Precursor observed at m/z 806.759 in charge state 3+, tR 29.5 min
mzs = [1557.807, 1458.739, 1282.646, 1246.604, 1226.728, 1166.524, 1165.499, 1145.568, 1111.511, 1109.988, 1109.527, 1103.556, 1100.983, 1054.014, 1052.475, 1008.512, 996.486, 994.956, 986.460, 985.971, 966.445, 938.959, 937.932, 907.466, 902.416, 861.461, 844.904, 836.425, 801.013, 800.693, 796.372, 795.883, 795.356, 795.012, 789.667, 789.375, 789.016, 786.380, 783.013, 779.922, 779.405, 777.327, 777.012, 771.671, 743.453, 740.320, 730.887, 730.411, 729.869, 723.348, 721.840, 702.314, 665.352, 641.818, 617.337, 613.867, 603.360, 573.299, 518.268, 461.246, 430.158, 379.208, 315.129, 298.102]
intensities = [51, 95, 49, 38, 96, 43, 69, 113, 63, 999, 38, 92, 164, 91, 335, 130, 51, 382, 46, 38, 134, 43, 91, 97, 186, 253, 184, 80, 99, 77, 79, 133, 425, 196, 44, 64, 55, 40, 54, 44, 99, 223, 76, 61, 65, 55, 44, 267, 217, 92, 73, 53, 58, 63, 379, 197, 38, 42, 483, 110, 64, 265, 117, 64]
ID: VLVDSGLSTKDVDEVMLVGGQTR
Reliability: 90%
Chemical formula: C102H176N28O37S | Calculated mass: 2417.2472 Da | Matched intensity: 23% | Bond coverage: 8 of 22 | Neutral mass: 2417.255 Da
Interpreted peaks: [(461.25, "y4"), (518.27, "y5"), (617.34, "y6"), (861.46, "y8"), (1054.01, "y20^2"), (1103.56, "y21^2"), (665.35, "b13^2"), (1458.74, "b14"), (729.87, "b14^2"), (1557.81, "b15"), (779.41, "b15^2")]

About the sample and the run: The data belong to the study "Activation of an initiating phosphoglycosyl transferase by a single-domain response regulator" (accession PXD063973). Sample origin: Myxococcus xanthus DK 1622. The sample: strain: DK1622 background; material: cells. Cleavage enzyme: trypsin. Instrument = Orbitrap Exploris 480; fragmentation = HCD.